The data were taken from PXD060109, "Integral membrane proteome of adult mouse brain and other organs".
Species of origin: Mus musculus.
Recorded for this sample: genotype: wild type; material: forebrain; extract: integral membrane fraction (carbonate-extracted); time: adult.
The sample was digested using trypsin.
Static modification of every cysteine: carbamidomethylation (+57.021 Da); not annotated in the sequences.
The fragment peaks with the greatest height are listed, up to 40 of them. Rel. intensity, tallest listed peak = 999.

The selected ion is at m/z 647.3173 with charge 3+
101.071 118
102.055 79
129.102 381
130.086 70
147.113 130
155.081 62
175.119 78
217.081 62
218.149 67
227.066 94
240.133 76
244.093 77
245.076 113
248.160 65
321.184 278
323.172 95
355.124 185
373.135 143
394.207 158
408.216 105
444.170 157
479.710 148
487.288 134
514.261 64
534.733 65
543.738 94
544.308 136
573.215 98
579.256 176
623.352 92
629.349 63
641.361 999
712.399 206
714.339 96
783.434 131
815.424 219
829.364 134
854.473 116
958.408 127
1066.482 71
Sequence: (+27.99)-DTQAEKQEQAAAPGPAATK
How sure: strong
Molecular formula: C80H130N24O32 | Share of listed intensity explained: 87% | Bond coverage: 14 of 18 | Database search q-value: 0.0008 | Protein match: Cell cycle exit and neuronal differentiation protein 1 (Cend1, Q9JKC6) | Species: Mus musculus | Precursor neutral mass: 1938.930 Da | Order not shown by the fragments: D1-T2, K6-Q7, P15-A17
What each peak is:
101.071 118 Q immonium
102.055 79 E immonium
129.102 381 y1-H2O
130.086 70 y1-NH3
147.113 130 y1
155.081 62 PG internal
175.119 78 unknown
217.081 62 a2
218.149 67 unknown
227.066 94 b2-H2O
240.133 76 AAP internal
244.093 77 unknown
245.076 113 b2
248.160 65 y2
321.184 278 y7^2
323.172 95 APGP internal
355.124 185 b3-H2O
373.135 143 b3
394.207 158 PGPAA internal
408.216 105 unknown
444.170 157 b4
479.710 148 b8^2
487.288 134 y5
514.261 64 KQEQ internal
534.733 65 b9-H2O^2
543.738 94 b9^2
544.308 136 y6
573.215 98 b5
579.256 176 b10^2
623.352 92 y7-H2O
629.349 63 unknown
641.361 999 y7
712.399 206 y8
714.339 96 unknown
783.434 131 y9
815.424 219 unknown
829.364 134 b7
854.473 116 y10
958.408 127 b8
1066.482 71 unknown